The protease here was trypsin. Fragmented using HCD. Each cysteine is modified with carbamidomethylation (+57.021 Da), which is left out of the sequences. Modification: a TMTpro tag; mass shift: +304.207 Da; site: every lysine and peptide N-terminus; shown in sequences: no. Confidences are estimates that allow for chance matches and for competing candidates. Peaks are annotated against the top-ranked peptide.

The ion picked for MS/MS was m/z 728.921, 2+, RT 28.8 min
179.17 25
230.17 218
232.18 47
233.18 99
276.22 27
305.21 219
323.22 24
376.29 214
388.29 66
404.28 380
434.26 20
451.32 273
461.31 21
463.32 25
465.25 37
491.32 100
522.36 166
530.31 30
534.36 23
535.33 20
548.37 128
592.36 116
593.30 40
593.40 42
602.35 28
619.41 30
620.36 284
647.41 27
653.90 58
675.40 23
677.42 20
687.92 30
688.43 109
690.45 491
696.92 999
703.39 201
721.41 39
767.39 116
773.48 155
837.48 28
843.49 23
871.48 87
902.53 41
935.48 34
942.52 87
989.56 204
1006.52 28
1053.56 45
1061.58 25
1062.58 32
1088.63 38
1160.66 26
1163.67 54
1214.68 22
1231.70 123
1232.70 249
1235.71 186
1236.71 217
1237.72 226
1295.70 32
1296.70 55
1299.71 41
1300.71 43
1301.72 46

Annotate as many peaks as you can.
y1 +K = 451.32 | y2 +A = 522.36 | y3 +A = 593.40 | y4 +P = 690.45 | y5 +M[Oxidation] = 837.48 | y7 +SE = 1053.56 | b1 +V = 404.28 | b2 +S = 491.32 | b3 +E = 620.36 | b4 +M[Oxidation] = 767.39 | b6 +PA = 935.48 | b7 +A = 1006.52 | y5-CH4SO = 773.48 | y6-CH4SO = 902.53 | y7-CH4SO = 989.56 | b3-H2O = 602.35 | b4-CH4SO = 703.39 | b6-CH4SO = 871.48 | b7-CH4SO = 942.52 | a1 = 376.29 | a2 = 463.32 | a3 = 592.36 | precursor-CH4SO^2 = 696.92 | whole tag = 305.21

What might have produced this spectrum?
VSEM[Oxidation]PAAK (0.99)